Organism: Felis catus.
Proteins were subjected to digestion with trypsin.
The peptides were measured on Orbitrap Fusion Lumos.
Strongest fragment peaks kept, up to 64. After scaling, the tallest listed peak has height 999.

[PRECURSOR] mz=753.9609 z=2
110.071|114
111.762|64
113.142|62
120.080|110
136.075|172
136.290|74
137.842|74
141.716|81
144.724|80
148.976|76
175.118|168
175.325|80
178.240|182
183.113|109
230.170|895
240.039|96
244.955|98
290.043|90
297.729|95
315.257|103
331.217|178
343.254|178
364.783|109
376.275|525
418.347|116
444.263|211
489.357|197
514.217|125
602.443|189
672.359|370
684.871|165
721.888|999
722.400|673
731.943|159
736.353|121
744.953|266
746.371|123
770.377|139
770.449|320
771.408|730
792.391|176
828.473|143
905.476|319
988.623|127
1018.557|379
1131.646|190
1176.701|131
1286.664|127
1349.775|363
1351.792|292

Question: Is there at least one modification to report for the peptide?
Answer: Yes, specifically a TMT 6/10/11-plex tag on the N-terminus and a TMT 6/10/11-plex tag on K10.

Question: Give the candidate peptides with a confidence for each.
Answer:
  [TMT6plex]-TSTSEGLLLK[TMT6plex] 99%

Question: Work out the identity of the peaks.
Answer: 230.170 is whole tag; 376.275 is y1; 1018.557 is b8; 905.476 is b7; 744.953 is precursor-18^2; 489.357 is y2; 1131.646 is b9; 602.443 is y3; 331.217 is b1; 792.391 is b6; 1176.701 is y9; 988.623 is y7

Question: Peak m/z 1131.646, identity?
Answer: Ion b9 is the peak at m/z 1131.646: the first 9 residues (TSTSEGLLL), charge 1+.

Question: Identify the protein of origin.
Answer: Large ribosomal subunit protein uL1m (MRPL1, A0ABI7ZLU2), residues 297 to 306.

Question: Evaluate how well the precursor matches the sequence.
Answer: Error +0.1 ppm vs. calculated m/z 753.9608.

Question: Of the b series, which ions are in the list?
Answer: b1, b6, b7, b8 and b9.